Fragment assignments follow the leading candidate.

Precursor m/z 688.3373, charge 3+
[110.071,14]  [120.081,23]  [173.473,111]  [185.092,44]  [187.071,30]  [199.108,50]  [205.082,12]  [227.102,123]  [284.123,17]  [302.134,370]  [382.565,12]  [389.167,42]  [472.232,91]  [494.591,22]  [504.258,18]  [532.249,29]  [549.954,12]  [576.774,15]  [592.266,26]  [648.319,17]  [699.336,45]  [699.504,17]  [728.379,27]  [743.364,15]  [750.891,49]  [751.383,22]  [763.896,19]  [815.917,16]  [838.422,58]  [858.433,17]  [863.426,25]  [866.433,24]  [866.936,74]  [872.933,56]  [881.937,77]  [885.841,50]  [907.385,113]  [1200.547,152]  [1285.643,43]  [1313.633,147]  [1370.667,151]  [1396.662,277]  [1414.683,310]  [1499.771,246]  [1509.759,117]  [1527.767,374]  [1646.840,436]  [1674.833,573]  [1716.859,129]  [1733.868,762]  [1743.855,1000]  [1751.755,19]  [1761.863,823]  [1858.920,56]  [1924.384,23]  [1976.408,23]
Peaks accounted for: 205.08 y2, 302.13 y3, 389.17 y4, 907.39 b9, 532.25 b10²⁺, 1200.55 b11, 1313.63 b12, 1414.68 b13, 1527.77 b14, 1674.83 b15, 1761.86 b16, 1858.92 b17, 187.07 y2-H2O, 284.12 y3-H2O, 592.27 b11-NH3²⁺, 648.32 b12-H2O²⁺, 1396.66 b13-H2O, 699.34 b13-NH3²⁺, 1509.76 b14-H2O, 1743.86 b16-H2O, 1285.64 a12, 1499.77 a14, 1646.84 a15, 1733.87 a16, 185.09 int. SP, 199.11 int. PE-CO, 227.10 int. PE, 110.07 imm(H), 120.08 imm(F)
Putative peptide: [Acetyl]-SRGSSAGFDRHITIFSPEG, probability 99%
Precursor error: +1.6 ppm | Matched intensity: 84% | Residues the ladder does not order: S1-D9, E18-G19

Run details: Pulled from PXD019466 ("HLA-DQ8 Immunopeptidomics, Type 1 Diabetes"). This sample is of Homo sapiens origin. Sample conditions: material: B lymphoblastoid cells (EBV-transformed), HLA-DQ8 immunopurified peptides; extract: anti-HLA-DQ immunoaffinity, acid elution. No enzymatic digestion preceded the measurement of these peptides. Acquired on Orbitrap Fusion.